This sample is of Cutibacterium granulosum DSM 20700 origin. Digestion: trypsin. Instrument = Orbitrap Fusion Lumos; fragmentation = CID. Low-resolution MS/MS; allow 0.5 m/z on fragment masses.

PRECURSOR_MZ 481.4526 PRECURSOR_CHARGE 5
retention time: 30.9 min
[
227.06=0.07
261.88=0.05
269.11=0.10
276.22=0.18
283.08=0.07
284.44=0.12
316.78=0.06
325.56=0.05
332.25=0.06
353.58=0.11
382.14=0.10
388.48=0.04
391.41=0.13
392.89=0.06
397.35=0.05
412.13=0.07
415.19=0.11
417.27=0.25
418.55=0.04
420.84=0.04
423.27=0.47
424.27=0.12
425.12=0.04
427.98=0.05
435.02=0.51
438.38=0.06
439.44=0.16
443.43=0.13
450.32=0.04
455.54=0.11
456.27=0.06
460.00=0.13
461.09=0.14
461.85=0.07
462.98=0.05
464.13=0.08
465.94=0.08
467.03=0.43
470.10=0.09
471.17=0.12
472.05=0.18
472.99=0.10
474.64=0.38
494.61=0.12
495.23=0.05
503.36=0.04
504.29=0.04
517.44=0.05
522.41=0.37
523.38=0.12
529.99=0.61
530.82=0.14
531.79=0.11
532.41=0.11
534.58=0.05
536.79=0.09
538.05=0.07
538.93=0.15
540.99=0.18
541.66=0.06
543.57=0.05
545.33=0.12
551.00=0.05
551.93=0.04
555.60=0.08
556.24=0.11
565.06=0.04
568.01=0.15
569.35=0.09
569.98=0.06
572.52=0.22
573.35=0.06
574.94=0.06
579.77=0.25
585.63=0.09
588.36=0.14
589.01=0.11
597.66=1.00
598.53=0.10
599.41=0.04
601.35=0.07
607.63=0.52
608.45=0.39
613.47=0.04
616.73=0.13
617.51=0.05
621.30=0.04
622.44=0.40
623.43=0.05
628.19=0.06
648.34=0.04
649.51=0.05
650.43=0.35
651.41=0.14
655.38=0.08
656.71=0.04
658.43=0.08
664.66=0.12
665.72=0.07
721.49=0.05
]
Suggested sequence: QDGQRPGTVHIAVAHDAQVFTR (confidence 0.99)
Mods: none
Molecular formula: C103H163N35O32
Monoisotopic mass: 2402.2203 Da
Precursor error: +2.6 ppm
Explained intensity: 15%
Cleavages seen: 5 of 21
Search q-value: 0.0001
Measured neutral mass: 2402.227 Da
Residues whose order the peaks leave open: Q1-H10, I11-A17, T21-R22
What each peak is:
* 276.22 = y2
* 423.27 = y3
* 424.27 = y3 13C
* 522.41 = y4
* 523.38 = y4 13C
* 538.93 = b10²⁺
* 650.43 = y5
* 651.41 = y5 13C
* 664.66 = y12²⁺